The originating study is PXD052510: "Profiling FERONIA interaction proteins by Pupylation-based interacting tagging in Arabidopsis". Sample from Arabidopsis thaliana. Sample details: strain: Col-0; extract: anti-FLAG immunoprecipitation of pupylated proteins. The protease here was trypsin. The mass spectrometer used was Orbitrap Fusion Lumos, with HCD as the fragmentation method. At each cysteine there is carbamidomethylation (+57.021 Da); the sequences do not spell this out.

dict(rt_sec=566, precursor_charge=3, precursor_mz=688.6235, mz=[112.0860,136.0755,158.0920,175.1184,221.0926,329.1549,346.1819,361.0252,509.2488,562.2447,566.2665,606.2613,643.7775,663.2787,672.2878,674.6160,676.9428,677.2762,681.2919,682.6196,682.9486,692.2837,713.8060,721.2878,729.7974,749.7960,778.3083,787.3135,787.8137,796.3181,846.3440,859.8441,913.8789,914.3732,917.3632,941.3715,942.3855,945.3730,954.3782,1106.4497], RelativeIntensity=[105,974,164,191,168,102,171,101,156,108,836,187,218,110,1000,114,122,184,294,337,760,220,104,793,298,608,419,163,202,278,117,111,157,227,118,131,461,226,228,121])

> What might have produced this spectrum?
YGGGRDDGYGGGRDDGYGGGR (confident, 99%)

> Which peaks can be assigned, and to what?
112.0860: Imm-R-17
136.0755: Imm-Y
158.0920: y1-17
175.1184: y1
221.0926: b2
329.1549: y4-17
346.1819: y4
509.2488: y5
562.2447: y12(2+)
566.2665: y6
606.2613: b6
643.7775: y13(2+)
663.2787: y7-18
672.2878: y14(2+)
681.2919: y7
682.6196: parent-18(3+)
682.9486: parent-17(3+)
692.2837: b14(2+)
721.2878: b7
729.7974: y15(2+)
749.7960: b15(2+)
778.3083: b8
787.3135: y16(2+)
787.8137: y16(2+) iso1
796.3181: y8
859.8441: b17(2+)
913.8789: y19-17(2+)
914.3732: y19-17(2+) iso1
941.3715: b9
942.3855: y20-17(2+)
945.3730: b20(2+)
1106.4497: y12-17